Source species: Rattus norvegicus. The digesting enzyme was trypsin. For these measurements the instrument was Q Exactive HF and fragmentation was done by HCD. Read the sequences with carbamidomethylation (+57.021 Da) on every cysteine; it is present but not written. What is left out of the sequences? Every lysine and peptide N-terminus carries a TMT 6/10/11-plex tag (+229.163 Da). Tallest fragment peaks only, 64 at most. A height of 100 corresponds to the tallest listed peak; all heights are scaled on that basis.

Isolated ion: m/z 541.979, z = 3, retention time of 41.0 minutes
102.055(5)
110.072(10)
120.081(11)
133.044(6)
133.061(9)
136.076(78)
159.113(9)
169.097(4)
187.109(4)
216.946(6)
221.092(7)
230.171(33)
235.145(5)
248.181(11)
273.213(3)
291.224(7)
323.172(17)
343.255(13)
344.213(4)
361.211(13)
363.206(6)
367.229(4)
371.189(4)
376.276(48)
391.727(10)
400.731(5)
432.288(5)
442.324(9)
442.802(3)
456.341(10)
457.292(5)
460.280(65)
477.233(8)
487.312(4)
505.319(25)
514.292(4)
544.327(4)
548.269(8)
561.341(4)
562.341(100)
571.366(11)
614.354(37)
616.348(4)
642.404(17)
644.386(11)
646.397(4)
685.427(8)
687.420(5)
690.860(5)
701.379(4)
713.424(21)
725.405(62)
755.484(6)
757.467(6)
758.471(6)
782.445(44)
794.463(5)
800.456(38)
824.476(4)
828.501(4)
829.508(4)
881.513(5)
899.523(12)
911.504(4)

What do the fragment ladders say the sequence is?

The precursor at m/z 541.979, charge 3+, has a neutral mass of 1622.915 Da.

y series read C-terminus first; origin at water plus a proton (19.018):
y1 376.276: +357.258 = K(+229.16)
y2 505.319: +129.043 = E
y3 562.341: +57.022 = G
y4 725.405: +163.064 = Y
y5 824.476: +99.071 = V
y6 911.504: +87.028 = S
Last y ion to MH+: 712.42 = a gap of unknown composition

From the N-terminus, the b series, with one proton (1.007) as its origin:
b1 361.211: +360.204 = M with the terminal +229.16
b2 460.280: +99.069 = V
b4 614.354: +154.074 = perhaps G + P (order unknown)
b5 713.424: +99.070 = V
b6 800.456: +87.032 = S
b7 899.523: +99.067 = V

Combined: MV[154.074 Da]VSVYGEK. These steps give only the mass of each gap.

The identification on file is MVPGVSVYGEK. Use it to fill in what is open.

PG weighs 154.074, for the gap of 154.074.
Its calculated mass is 1622.911 Da, and the precursor gives 1622.915.

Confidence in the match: near certain
Labelled peaks:
m/z 376.276: y1
m/z 505.319: y2
m/z 562.341: y3
m/z 725.405: y4
m/z 363.206: y4 2+
m/z 824.476: y5
m/z 911.504: y6
m/z 361.211: b1
m/z 460.280: b2
m/z 614.354: b4
m/z 713.424: b5
m/z 800.456: b6
m/z 899.523: b7
m/z 487.312: y2-H2O
m/z 544.327: y3-H2O
m/z 782.445: b6-H2O
m/z 881.513: b7-H2O
m/z 432.288: a2
m/z 685.427: a5
m/z 159.113: int(VS-CO)
m/z 169.097: int(VS-H2O)
m/z 187.109: int(VS)
m/z 221.092: int(YG)
m/z 102.055: imm(E)
m/z 136.076: imm(Y)
m/z 230.171: whole tag